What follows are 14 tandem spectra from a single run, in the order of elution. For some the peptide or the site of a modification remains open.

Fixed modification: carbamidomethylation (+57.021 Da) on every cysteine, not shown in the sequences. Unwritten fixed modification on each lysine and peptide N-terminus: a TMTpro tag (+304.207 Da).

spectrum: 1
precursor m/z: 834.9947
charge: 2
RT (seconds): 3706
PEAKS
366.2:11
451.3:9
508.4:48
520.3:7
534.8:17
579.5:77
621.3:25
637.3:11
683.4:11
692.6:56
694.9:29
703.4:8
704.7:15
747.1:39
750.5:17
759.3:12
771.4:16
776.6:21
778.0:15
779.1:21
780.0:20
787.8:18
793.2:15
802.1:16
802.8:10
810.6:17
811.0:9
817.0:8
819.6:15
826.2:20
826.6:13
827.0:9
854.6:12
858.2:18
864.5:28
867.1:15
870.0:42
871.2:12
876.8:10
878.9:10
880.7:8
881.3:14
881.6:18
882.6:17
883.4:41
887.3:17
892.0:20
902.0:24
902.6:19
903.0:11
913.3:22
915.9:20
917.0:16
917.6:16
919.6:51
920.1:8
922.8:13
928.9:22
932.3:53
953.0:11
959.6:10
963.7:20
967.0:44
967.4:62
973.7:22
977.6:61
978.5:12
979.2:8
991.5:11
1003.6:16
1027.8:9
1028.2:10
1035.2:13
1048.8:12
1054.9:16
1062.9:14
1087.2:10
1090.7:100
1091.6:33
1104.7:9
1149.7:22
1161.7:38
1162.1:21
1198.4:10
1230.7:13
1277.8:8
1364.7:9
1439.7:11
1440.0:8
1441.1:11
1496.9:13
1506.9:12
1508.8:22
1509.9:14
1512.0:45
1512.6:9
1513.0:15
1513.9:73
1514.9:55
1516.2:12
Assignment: SQTENLIAGK
Estimated confidence: 0.99
Modifications: only the fixed ones
Theoretical neutral mass: 1667.9703 Da
Explained intensity: 29%
Bonds covered: 9 of 9
Order not shown by the fragments: none
Labelled peaks: 451.3 is y1; 508.4 is y2; 579.5 is y3; 692.6 is y4; 919.6 is y6; 1149.7 is y8; 1277.8 is y9; 520.3 is b2; 621.3 is b3; 750.5 is b4; 864.5 is b5; 977.6 is b6; 1090.7 is b7; 1161.7 is b8; 959.6 is b6-H2O; 826.2 is precursor-H2O²⁺; 978.5 is b6 13C; 1091.6 is b7 13C

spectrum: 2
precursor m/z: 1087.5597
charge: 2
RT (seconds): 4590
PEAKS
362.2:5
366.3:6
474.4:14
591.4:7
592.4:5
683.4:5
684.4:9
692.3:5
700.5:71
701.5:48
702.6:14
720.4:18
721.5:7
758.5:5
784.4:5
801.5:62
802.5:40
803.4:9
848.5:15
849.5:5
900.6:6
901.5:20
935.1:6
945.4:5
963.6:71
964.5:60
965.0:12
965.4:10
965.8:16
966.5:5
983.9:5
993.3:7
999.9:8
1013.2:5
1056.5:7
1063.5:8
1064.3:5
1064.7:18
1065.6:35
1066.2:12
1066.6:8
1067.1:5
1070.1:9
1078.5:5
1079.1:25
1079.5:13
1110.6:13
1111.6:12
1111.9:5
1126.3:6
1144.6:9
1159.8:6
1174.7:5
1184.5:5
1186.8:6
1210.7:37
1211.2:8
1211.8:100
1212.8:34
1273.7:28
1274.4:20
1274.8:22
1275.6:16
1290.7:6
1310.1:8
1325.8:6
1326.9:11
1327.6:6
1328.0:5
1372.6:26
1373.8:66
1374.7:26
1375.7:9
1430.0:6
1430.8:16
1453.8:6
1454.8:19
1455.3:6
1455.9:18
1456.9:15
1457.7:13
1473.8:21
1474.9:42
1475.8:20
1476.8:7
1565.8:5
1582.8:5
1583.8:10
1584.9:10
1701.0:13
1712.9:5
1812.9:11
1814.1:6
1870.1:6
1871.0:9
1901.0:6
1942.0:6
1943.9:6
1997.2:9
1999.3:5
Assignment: GTQEQDFYVTPETVVR via the M+1 peak
Estimated confidence: 0.55
Could also be: GTQEQ(+0.98)DFYVTPETVVR - 0.25
Labelled peaks (top candidate): 474.4 is y4; 700.5 is y6; 801.5 is y7; 900.6 is y8; 1063.5 is y9; 1210.7 is y10; 1325.8 is y11; 1453.8 is y12; 1582.8 is y13; 362.2 is b1; 591.4 is b3; 720.4 is b4; 848.5 is b5; 963.6 is b6; 1110.6 is b7; 1273.7 is b8; 1372.6 is b9; 1473.8 is b10; 683.4 is y6-NH3; 784.4 is y7-NH3; 1565.8 is y13-NH3; 945.4 is b6-H2O; 721.5 is b4 13C; 802.5 is y7 13C; 849.5 is b5 13C; 1064.3 is y9 13C

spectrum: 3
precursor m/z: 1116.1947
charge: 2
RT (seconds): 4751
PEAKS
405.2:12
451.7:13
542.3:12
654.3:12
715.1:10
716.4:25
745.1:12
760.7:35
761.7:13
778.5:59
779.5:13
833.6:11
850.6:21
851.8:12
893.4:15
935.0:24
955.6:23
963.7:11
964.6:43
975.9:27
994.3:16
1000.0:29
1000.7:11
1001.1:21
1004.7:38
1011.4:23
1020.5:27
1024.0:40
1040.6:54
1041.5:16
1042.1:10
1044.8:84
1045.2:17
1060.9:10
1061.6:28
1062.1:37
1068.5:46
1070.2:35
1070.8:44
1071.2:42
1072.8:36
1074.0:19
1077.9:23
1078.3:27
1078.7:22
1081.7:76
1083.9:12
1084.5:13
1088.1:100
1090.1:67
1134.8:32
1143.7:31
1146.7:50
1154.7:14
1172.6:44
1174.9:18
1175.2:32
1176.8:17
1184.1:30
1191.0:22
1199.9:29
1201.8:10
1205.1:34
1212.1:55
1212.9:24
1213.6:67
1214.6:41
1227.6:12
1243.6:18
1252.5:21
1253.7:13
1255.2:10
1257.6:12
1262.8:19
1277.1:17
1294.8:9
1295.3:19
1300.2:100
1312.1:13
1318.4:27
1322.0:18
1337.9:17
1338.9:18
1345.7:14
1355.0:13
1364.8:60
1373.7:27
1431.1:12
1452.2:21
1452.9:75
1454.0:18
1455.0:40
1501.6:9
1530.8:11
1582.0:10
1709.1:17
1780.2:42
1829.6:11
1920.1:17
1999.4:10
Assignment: LKQVLFDQQAK via the M+1 peak
Estimated confidence: 0.90
Modifications: only the fixed ones
Theoretical neutral mass: 2229.3667 Da
Explained intensity: 16%
Bonds covered: 7 of 10
Order not shown by the fragments: L1-K2, Q3-V4
Labelled peaks: 778.5 is y4; 893.4 is y5; 1040.6 is y6; 850.6 is b2; 1077.9 is b4; 1191.0 is b5; 1337.9 is b6; 1452.9 is b7; 1709.1 is b9; 1780.2 is b10; 833.6 is b2-NH3; 1060.9 is b4-NH3; 779.5 is y4 13C; 1041.5 is y6 13C; 1338.9 is b6 13C; 1454.0 is b7 13C

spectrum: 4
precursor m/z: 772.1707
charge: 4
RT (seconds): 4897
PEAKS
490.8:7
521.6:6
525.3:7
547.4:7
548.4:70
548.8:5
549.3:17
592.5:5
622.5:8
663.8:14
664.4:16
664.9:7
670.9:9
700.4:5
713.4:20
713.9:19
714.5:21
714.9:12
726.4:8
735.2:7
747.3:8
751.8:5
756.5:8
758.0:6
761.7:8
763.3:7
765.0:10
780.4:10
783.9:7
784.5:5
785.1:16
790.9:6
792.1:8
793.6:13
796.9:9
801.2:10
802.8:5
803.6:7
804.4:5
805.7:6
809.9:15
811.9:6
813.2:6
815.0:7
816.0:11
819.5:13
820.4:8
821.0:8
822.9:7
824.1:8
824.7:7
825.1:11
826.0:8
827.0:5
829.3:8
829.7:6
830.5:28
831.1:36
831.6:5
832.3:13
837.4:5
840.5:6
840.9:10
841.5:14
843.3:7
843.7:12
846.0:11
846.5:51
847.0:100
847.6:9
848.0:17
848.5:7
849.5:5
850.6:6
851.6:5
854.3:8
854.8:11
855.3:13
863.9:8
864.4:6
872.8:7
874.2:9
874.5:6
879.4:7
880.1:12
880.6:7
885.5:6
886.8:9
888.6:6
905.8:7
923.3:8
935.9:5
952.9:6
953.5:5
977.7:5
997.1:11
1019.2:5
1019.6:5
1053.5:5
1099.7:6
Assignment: YHLGLCYDVMTSCSLKPK via the M+1 peak
Estimated confidence: 0.99
Modifications: only the fixed ones
Theoretical neutral mass: 3083.6428 Da
Explained intensity: 18%
Bonds covered: 4 of 17
Order not shown by the fragments: Y1-L5, C6-D8, M10-K16, P17-K18
Labelled peaks: 548.4 is y2; 830.5 is y9²⁺; 880.1 is y10²⁺; 888.6 is b5; 663.8 is b8²⁺; 713.4 is b9²⁺; 846.5 is b16³⁺

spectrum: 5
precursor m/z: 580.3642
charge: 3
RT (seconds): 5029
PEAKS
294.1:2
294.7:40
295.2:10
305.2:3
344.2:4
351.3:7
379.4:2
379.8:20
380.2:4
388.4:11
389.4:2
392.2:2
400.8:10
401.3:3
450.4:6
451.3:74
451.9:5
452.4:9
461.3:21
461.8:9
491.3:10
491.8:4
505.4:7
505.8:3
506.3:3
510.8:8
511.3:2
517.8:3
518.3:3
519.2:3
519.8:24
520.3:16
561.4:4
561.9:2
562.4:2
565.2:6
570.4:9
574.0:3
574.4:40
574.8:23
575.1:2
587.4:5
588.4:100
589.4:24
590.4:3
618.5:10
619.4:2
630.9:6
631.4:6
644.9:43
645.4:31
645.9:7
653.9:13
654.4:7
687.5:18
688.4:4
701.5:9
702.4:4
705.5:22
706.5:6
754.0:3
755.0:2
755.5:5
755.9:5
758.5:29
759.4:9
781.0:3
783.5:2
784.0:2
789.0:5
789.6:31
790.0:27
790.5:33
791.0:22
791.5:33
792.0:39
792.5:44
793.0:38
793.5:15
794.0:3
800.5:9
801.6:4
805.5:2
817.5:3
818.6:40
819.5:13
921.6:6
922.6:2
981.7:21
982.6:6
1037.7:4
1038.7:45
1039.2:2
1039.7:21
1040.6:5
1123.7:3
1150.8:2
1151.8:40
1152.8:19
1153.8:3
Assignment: SLLSLYGIHK
Estimated confidence: 0.99
Modifications: only the fixed ones
Theoretical neutral mass: 1738.0638 Da
Explained intensity: 56%
Bonds covered: 9 of 9
Order not shown by the fragments: none
Labelled peaks: 451.3 is y1; 588.4 is y2; 294.7 is y2²⁺; 701.5 is y3; 758.5 is y4; 379.8 is y4²⁺; 921.6 is y5; 461.3 is y5²⁺; 517.8 is y6²⁺; 561.4 is y7²⁺; 392.2 is b1; 505.4 is b2; 618.5 is b3; 705.5 is b4; 818.6 is b5; 981.7 is b6; 491.3 is b6²⁺; 1038.7 is b7; 519.8 is b7²⁺; 1151.8 is b8; 644.9 is b9²⁺; 570.4 is y2-H2O; 687.5 is b4-H2O; 800.5 is b5-H2O; 400.8 is b5-H2O²⁺; 574.4 is precursor-H2O³⁺; 589.4 is y2 13C; 619.4 is b3 13C; 688.4 is b4-H2O 13C; 702.4 is y3 13C; 706.5 is b4 13C; 759.4 is y4 13C; 801.6 is b5-H2O 13C; 819.5 is b5 13C; 922.6 is y5 13C; 982.6 is b6 13C; 1152.8 is b8 13C

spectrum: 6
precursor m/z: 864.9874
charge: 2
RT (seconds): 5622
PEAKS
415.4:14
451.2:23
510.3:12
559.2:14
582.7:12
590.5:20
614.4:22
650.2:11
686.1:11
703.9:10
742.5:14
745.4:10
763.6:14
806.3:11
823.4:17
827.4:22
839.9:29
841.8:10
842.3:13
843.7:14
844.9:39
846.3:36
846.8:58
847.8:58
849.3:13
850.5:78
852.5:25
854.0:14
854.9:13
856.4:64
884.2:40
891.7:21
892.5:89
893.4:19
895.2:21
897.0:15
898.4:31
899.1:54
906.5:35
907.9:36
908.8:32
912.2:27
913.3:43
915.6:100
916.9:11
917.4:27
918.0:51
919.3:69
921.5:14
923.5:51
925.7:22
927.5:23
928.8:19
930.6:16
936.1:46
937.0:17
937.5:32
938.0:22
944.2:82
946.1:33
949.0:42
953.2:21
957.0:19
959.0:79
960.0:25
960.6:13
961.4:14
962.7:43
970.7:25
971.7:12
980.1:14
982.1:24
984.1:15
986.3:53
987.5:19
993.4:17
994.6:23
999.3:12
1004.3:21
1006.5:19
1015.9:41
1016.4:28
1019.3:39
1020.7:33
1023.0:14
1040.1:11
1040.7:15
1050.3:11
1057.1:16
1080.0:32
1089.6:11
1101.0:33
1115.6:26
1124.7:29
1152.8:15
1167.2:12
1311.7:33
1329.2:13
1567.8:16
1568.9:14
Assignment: IQYFMQYK
Estimated confidence: 0.55
Labelled peaks: 451.2 is y1; 614.4 is y2; 742.5 is y3; 1020.7 is y5; 1311.7 is y7; 1115.6 is b6

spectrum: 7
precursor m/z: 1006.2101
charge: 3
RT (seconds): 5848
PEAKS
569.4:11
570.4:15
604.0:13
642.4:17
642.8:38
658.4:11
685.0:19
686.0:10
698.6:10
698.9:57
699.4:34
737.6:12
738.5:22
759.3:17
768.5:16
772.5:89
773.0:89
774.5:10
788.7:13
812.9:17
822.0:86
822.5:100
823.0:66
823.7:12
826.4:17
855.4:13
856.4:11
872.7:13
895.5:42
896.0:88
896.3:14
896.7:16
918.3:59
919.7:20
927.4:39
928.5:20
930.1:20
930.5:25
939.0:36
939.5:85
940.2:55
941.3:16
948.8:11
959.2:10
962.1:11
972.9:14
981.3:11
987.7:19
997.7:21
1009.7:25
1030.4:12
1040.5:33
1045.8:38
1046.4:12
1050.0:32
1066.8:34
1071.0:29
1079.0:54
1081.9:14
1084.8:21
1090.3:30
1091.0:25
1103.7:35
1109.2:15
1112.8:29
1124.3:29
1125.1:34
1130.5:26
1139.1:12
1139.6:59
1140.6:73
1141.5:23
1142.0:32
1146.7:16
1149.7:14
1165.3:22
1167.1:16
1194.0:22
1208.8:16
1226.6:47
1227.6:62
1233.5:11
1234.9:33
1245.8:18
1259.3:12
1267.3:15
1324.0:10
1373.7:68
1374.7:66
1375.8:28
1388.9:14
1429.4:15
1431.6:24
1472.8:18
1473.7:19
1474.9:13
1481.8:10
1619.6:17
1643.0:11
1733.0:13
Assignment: KPSTFNLFVFSPDTGTVSGSYR via the M+1 peak
Estimated confidence: 0.95
Modifications: only the fixed ones
Theoretical neutral mass: 3014.5999 Da
Explained intensity: 31%
Bonds covered: 13 of 21
Protein match: Alpha-L-iduronidase (IDUA, A0A5F8ALC4)
Position in protein: 598-619
Species: Macaca mulatta
Order not shown by the fragments: P2-T4, F5-N6, T16-V17, S18-R22
Labelled peaks: 569.4 is y5; 826.4 is y8; 927.4 is y9; 1139.6 is y11; 570.4 is y11²⁺; 1226.6 is y12; 1373.7 is y13; 1472.8 is y14; 1619.6 is y15; 1733.0 is y16; 997.7 is y18²⁺; 737.6 is b1; 642.4 is b6²⁺; 698.9 is b7²⁺; 772.5 is b8²⁺; 1643.0 is b9; 822.0 is b9²⁺; 895.5 is b10²⁺; 939.5 is b11²⁺; 987.7 is b12²⁺; 1124.3 is b15²⁺; 928.5 is y9 13C; 1374.7 is y13 13C; 1473.7 is y14 13C

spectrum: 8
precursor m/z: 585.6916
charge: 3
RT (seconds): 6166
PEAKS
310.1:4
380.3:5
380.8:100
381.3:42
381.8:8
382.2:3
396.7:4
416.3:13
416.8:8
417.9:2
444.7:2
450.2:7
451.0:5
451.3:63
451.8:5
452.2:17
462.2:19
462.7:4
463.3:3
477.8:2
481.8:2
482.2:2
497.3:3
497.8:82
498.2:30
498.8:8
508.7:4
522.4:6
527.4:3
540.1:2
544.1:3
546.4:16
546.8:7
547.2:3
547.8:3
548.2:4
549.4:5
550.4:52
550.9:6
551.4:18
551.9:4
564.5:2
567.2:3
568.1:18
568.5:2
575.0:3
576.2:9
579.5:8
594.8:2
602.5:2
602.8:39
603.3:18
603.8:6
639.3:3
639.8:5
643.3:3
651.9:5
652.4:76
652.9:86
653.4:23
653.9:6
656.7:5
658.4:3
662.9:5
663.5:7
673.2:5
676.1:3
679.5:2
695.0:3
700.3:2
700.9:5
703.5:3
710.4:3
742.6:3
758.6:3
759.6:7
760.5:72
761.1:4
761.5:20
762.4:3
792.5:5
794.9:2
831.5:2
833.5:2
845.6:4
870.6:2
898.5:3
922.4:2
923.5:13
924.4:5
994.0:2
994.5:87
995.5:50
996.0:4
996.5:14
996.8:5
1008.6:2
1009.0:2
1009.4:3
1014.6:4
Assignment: ITSWMAPIVK via the M+1 peak
Estimated confidence: 0.99
Modifications: only the fixed ones
Theoretical neutral mass: 1753.0457 Da
Explained intensity: 56%
Bonds covered: 6 of 9
Protein match: Phosphatidylethanolamine binding protein 4 (PEBP4, F6S0N0)
Position in protein: 71-80
Species: Macaca mulatta
Order not shown by the fragments: I1-W4
Labelled peaks: 451.3 is y1; 550.4 is y2; 663.5 is y3; 760.5 is y4; 380.8 is y4²⁺; 831.5 is y5; 416.3 is y5²⁺; 792.5 is b4; 923.5 is b5; 462.2 is b5²⁺; 994.5 is b6; 497.8 is b6²⁺; 546.4 is b7²⁺; 602.8 is b8²⁺; 652.4 is b9²⁺; 579.5 is precursor-H2O³⁺; 924.4 is b5 13C; 995.5 is b6 13C

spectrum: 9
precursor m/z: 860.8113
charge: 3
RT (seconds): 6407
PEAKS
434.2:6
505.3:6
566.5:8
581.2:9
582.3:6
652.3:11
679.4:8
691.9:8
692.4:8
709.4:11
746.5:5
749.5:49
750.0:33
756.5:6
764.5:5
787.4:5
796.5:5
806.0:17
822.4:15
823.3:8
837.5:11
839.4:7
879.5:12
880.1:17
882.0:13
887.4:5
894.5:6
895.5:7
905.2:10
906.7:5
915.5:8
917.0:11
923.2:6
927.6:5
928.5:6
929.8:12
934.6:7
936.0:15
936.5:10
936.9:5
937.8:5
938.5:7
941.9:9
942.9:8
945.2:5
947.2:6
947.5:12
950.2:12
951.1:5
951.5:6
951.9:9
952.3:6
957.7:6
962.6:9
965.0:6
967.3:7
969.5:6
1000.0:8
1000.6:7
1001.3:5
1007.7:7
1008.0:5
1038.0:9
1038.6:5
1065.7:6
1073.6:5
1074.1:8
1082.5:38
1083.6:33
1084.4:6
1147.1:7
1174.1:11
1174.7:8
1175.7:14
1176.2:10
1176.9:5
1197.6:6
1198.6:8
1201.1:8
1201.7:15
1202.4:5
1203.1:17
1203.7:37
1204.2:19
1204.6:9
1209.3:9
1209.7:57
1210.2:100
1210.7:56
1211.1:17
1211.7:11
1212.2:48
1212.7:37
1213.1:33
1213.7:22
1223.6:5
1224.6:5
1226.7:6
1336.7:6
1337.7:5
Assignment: EAFGQIKDLFLQGAYDR via the M+1 peak
Estimated confidence: 0.99
Modifications: only the fixed ones
Theoretical neutral mass: 2578.4041 Da
Explained intensity: 22%
Bonds covered: 10 of 16
Protein match: Dipeptidyl peptidase 2 (DPP7, A0A5F7ZIN4)
Position in protein: 222-238
Species: Macaca mulatta
Order not shown by the fragments: G4-Q5, I6-K7, L11-Q12, G13-D16
Labelled peaks: 581.2 is y5; 822.4 is y7; 969.5 is y8; 1082.5 is y9; 1197.6 is y10; 1038.0 is y15²⁺; 1073.6 is y16²⁺; 434.2 is b1; 505.3 is b2; 652.3 is b3; 837.5 is b5; 749.5 is b8²⁺; 806.0 is b9²⁺; 879.5 is b10²⁺; 1203.1 is b16²⁺; 709.4 is b4 or y6; 936.0 is y13²⁺ or b11²⁺; 823.3 is y7 13C; 1083.6 is y9 13C

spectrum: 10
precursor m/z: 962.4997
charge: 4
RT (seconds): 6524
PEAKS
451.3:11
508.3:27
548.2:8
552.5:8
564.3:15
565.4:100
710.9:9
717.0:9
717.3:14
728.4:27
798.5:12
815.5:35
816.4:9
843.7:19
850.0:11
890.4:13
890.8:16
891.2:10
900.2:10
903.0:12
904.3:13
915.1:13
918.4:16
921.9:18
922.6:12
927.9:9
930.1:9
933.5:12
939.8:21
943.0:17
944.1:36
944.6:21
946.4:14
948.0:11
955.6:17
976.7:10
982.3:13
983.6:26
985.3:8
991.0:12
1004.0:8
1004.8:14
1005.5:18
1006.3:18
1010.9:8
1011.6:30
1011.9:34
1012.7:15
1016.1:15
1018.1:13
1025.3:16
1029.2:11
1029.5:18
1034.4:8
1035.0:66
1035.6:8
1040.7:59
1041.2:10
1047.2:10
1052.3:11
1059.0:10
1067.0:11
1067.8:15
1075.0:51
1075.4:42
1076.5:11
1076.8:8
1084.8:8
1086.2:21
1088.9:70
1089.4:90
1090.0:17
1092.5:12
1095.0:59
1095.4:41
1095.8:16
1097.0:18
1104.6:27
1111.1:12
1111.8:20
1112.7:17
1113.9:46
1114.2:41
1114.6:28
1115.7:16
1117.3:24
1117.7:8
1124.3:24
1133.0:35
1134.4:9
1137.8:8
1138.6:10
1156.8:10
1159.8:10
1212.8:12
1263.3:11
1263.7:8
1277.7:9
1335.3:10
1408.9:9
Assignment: not identified

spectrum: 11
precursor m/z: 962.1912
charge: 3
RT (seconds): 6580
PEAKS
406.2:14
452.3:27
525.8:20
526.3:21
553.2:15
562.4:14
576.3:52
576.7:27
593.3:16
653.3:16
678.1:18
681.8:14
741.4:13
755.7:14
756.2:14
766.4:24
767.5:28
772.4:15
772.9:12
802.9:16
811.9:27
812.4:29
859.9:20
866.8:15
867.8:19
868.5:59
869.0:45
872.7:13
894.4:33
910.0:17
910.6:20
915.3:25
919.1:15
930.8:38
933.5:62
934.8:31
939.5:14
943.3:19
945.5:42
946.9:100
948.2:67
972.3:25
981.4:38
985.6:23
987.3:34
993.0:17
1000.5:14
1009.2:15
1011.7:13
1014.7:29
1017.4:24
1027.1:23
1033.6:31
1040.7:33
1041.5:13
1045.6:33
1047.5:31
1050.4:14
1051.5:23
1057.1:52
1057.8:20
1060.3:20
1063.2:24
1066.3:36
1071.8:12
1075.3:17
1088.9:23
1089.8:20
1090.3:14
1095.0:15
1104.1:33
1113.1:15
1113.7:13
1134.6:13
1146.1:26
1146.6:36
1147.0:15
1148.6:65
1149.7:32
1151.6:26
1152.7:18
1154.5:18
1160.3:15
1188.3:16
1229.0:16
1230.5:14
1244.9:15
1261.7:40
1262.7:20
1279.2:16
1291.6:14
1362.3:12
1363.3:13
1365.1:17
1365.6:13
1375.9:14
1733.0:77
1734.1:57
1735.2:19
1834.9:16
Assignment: GQYIHFTPNFLLTNNLLTYGPR via the M+1 peak
Estimated confidence: 0.98
Modifications: only the fixed ones
Theoretical neutral mass: 2882.5404 Da
Explained intensity: 31%
Bonds covered: 12 of 21
Order not shown by the fragments: G1-Y3, P8-N9, N15-L17, T18-R22
Labelled peaks: 593.3 is y5; 933.5 is y8; 1047.5 is y9; 1148.6 is y10; 1733.0 is y15; 653.3 is b3; 766.4 is b4; 452.3 is b5²⁺; 525.8 is b6²⁺; 1151.6 is b7; 681.8 is b9²⁺; 755.7 is b10²⁺; 811.9 is b11²⁺; 868.5 is b12²⁺; 919.1 is b13²⁺; 1146.1 is b17²⁺; 1134.6 is b7-NH3; 802.9 is b11-H2O²⁺; 910.0 is b13-H2O²⁺; 576.3 is b7²⁺ or y5-NH3; 1261.7 is y11 or y21²⁺; 1149.7 is y10 13C; 1152.7 is b7 13C; 1734.1 is y15 13C

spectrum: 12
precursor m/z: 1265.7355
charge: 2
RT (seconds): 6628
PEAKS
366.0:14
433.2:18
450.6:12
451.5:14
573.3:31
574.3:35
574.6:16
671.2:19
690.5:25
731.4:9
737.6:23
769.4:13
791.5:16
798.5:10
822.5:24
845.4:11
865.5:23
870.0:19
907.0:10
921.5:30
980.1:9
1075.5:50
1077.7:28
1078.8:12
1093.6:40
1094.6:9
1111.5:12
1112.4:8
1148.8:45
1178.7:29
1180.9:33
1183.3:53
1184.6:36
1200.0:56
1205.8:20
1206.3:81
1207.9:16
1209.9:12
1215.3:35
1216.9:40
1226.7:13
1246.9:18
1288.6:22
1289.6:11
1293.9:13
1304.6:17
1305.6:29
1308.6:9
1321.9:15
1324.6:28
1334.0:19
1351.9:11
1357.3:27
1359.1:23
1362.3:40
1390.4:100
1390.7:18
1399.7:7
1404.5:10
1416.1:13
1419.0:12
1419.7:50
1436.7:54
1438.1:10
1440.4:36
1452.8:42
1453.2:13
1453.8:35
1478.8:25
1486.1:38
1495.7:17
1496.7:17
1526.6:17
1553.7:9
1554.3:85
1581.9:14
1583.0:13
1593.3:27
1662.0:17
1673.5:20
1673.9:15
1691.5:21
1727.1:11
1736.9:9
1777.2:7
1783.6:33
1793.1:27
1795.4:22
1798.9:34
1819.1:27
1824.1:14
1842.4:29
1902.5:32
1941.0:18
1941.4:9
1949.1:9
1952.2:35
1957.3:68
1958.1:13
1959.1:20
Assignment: none found

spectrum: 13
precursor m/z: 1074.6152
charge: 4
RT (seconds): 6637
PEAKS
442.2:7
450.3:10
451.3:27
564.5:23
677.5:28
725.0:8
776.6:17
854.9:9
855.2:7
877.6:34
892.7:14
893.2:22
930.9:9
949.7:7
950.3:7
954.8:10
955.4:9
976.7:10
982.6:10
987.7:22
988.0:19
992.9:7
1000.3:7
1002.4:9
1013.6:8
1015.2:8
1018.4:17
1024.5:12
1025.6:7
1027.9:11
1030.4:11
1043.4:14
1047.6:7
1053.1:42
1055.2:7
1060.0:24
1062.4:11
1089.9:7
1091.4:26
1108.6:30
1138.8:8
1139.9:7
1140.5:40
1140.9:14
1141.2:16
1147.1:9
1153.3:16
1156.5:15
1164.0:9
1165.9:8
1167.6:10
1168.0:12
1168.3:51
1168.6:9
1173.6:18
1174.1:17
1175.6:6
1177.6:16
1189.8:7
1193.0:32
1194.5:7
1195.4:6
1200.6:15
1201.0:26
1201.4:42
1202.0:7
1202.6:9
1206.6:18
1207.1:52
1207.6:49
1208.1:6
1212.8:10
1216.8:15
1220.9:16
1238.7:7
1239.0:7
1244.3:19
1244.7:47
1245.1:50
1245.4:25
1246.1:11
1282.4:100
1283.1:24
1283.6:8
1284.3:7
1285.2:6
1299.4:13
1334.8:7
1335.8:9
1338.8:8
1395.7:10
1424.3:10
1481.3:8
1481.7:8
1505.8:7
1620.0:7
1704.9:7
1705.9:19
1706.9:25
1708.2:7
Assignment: RPVKENFLHMSVQSDDALLGNPVNFTVILK via the M+1 peak
Estimated confidence: 0.80
Could also be: RPVKENFLHMSVQ(+0.98)SDDALLGNPVNFTVILK - 0.10
Labelled peaks (top candidate): 451.3 is y1; 564.5 is y2; 677.5 is y3; 776.6 is y4; 877.6 is y5; 1138.8 is y7; 1334.8 is y9; 725.0 is y10²⁺; 1505.8 is y11; 1089.9 is b4; 1282.4 is b17²⁺; 1338.8 is b18²⁺; 1395.7 is b19²⁺; 1424.3 is b20²⁺; 1053.1 is b23³⁺; 1207.1 is b27³⁺; 1244.7 is b28³⁺; 930.9 is b19³⁺ or b10²⁺; 1024.5 is y6 or b12²⁺; 1174.1 is y19²⁺ or b26³⁺; 1139.9 is y7 13C

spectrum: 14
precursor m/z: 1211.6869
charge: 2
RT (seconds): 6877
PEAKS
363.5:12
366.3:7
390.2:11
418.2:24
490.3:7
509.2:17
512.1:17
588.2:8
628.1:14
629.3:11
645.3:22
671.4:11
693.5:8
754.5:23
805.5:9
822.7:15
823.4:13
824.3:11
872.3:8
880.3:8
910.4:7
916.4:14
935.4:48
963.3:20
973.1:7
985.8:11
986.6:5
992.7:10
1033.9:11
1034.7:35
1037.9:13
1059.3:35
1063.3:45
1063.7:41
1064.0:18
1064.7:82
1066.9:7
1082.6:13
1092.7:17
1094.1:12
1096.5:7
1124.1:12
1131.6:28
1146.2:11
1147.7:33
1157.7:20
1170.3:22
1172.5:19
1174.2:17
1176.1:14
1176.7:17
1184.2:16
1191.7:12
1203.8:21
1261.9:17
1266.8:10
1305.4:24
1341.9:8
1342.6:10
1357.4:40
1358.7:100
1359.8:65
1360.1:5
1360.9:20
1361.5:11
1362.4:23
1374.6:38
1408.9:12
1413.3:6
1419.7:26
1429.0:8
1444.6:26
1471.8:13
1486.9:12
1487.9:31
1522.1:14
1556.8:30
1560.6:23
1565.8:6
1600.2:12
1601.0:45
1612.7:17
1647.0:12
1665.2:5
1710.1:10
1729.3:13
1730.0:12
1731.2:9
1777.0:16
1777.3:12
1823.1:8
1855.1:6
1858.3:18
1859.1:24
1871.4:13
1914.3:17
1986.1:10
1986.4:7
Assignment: LFQELQPLYLNLHAYVR via the M+1 peak
Estimated confidence: 0.99
Modifications: only the fixed ones
Theoretical neutral mass: 2420.3541 Da
Explained intensity: 21%
Bonds covered: 6 of 16
Order not shown by the fragments: F2-L5, P7-L10, N11-L12, H13-V16
Labelled peaks: 645.3 is y5; 872.3 is y7; 1358.7 is y11; 418.2 is b1; 935.4 is b5; 1063.7 is b6; 1777.0 is b12; 1124.1 is b16²⁺; 490.3 is y4-H2O; 1419.7 is b9-NH3; 390.2 is a1; 1359.8 is y11 13C

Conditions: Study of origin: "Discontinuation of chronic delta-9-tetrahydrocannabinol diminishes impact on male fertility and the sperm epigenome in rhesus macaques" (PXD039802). Derived from Macaca mulatta. Conditions of this sample: run type: fraction series; material: seminal fluid; mixed conditions: pre-THC, moderate THC, heavy THC and post-discontinuation samples plus pooled reference. Proteolysis: trypsin. Instrument = Orbitrap Fusion. Fragments were measured at unit resolution, so match them within 0.5 m/z.